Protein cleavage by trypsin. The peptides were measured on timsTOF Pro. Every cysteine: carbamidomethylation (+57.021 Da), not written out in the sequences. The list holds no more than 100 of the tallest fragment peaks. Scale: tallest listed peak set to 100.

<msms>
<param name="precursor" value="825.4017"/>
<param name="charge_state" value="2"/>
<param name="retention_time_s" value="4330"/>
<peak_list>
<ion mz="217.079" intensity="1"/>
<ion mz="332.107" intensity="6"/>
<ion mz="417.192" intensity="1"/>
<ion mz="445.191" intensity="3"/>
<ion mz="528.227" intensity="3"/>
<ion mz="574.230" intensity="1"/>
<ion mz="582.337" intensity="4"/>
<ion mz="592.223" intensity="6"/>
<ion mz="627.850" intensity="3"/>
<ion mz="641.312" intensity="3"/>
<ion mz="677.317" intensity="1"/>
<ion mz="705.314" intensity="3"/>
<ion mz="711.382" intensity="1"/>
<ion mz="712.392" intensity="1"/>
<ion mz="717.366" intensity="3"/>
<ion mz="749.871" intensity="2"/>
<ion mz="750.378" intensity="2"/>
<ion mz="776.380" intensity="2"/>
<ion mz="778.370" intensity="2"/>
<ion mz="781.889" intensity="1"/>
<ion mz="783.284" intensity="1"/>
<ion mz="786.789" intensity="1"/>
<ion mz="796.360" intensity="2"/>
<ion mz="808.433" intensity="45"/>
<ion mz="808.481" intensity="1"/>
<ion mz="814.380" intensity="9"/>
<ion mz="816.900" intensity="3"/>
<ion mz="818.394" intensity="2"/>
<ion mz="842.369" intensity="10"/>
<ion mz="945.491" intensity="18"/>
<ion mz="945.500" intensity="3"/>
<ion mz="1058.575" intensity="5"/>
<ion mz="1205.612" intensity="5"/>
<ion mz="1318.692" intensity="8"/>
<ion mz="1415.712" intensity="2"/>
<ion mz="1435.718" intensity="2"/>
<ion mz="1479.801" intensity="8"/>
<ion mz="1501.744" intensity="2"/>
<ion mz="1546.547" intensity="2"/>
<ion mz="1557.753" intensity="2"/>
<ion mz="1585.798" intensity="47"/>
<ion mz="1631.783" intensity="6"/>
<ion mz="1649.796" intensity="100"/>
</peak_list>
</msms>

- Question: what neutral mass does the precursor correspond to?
  Take the m/z, subtract 1.00728, multiply what remains by 2, and you get 1648.789 Da.

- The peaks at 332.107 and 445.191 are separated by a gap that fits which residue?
  gap=113.084; residue=leucine or isoleucine (L/I); residue mass=113.084

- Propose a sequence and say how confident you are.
    SEDLM(ox)LHPEFFLR (0.99)

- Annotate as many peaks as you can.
  1649.796	precursor
808.433	y6
945.491	y7
842.369	b7
1318.692	y10
592.223	b5
332.107	b3
1205.612	y9
1058.575	y8
582.337	y4
705.314	b6
445.191	b4
717.366	y11²⁺
816.900	precursor-NH3²⁺
641.312	b6-CH4SO
528.227	b5-CH4SO
778.370	b7-CH4SO
1415.712	y11-H2O
677.317	a6
781.889	y12²⁺
217.079	b2
711.382	y5

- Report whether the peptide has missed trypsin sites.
  None present.

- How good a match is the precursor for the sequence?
  Theoretical m/z = 825.4032, thus error = -1.9 ppm.

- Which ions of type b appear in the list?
  b2, b3, b4, b5, b6 and b7.

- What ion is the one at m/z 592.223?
  m/z 592.223 is identified as b5, representing the first 5 residues (SEDLM), charge 1+.